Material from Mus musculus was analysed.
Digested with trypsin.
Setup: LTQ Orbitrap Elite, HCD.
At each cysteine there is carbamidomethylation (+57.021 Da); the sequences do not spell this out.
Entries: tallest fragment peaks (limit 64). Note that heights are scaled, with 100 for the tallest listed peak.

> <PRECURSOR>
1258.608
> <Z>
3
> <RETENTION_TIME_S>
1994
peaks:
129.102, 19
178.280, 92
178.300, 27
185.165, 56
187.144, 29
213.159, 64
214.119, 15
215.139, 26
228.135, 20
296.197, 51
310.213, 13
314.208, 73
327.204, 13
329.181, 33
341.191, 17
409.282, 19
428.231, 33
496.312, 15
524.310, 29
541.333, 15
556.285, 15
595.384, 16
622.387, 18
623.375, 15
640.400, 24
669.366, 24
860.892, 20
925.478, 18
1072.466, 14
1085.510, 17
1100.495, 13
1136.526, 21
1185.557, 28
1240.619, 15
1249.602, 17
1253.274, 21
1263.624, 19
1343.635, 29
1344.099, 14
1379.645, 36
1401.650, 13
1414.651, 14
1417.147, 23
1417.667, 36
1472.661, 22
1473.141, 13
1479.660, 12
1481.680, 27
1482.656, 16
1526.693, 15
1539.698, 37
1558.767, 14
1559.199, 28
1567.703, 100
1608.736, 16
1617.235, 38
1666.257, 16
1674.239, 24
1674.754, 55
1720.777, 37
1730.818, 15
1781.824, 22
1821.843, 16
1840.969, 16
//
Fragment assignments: y3 +GHK 341.19, y4 +S 428.23, y5 +Q 556.29, y6 +L 669.37, y8 +QQ 925.48, y9 +C 1085.51, y11 +FF 1379.65, y14 +PED 1720.78, y14++ 860.89, y15 +T 1821.84, y18++ +HIQ 1100.50, y20++ +VA 1185.56, y22++ +GV 1263.62, y23++ +C 1343.64, y24++ +F 1417.15, y25++ +E 1481.68, y27++ +GD 1567.70, y28++ +V 1617.24, y29++ +N 1674.24, y30++ +L 1730.82, b2 +VL 213.16, b3 +T 314.21, b5 +LN 541.33, b6 +V 640.40, y1-H2O 129.10, y25-H2O++ 1472.66, y27-NH3++ 1559.20, y28-NH3++ 1608.74, b3-H2O 296.20, b4-H2O 409.28, b5-NH3 524.31, b6-H2O 622.39, b6-NH3 623.38, a2 185.17, internal LT-CO 187.14, internal NV 214.12, internal LT 215.14, internal LN 228.14, internal LNV 327.20, internal TLN 329.18, y29++ isotope 1674.75
Top candidate: VLTLNVGDEFCGVVAHIQTPEDFFCQQLQSGHK
How sure: firm
Modifications: only the fixed ones
Chemical formula: C166H253N45O52S2
Calculated monoisotopic mass: 3772.7978 Da
Share of listed intensity explained: 71%
Cleavages seen: 20 of 32
Species: Mus musculus
Measured neutral mass: 3772.802 Da